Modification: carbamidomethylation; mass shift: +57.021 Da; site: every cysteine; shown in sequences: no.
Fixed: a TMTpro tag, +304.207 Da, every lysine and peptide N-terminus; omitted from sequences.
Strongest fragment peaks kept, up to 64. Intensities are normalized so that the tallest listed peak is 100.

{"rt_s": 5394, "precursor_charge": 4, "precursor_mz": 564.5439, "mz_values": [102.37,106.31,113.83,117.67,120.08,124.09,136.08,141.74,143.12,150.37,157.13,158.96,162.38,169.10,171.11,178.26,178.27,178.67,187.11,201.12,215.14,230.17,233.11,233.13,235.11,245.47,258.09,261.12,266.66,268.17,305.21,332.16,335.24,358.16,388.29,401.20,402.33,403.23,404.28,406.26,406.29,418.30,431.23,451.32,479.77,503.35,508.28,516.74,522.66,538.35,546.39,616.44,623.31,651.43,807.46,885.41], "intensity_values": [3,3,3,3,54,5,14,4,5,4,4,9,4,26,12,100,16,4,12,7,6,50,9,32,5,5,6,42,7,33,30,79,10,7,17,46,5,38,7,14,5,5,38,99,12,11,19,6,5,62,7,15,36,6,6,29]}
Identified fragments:
- y1, 451.32
- y2, 538.35
- y3, 651.43
- b1, 406.26
- b3, 623.31
- b5, 885.41
- int. LED, 358.16
- imm. F, 120.08
- cleaved tag, 305.21
Matches:
  TCGFDFSGALEDISK - 90%
Modifications: only the fixed ones | Formula: C87[13C]14H157N19[15N]4O32S | Calculated mass: 2254.1437 Da | Backbone bonds with an ion: 6 of 14 | Protein: Aspartate aminotransferase, mitochondrial (Got2, P05202) | Taxon: Mus musculus | Measured neutral mass: 2254.146 Da | Order not fixed by the main ion series: C2-G3, F4-D5, F6-D12

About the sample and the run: In terms of species, the sample is from Mus musculus. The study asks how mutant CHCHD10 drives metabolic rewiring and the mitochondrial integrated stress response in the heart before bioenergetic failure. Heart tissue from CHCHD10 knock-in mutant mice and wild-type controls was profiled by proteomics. Experimental condition: material: heart. Proteolytic enzyme: trypsin. Fragmentation was carried out by HCD, with Orbitrap Fusion Lumos as the instrument.